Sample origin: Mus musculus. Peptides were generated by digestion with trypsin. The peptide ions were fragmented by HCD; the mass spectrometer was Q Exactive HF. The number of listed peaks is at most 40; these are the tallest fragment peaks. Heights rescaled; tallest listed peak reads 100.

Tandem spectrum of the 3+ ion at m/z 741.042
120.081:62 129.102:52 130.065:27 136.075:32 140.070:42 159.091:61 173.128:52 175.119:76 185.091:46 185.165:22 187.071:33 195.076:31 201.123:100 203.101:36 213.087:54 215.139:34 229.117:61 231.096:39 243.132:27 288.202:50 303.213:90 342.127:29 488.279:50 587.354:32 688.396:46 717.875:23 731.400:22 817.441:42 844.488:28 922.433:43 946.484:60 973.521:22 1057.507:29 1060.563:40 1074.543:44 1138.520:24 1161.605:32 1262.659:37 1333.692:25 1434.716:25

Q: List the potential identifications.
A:
1) ETEGGTVLTATTSELEAIN(+0.98)KR - 0.98

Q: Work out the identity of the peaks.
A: 175.12 [y1] | 203.10 [a2] | 213.09 [b2-H2O] | 231.10 [b2] | 303.21 [y2] | 342.13 [b3-H2O] | 717.88 [y13++] | 731.40 [y6] | 844.49 [y7] | 973.52 [y8] | 1060.56 [y9] | 1161.61 [y10] | 1262.66 [y11] | 1333.69 [y12] | 1434.72 [y13]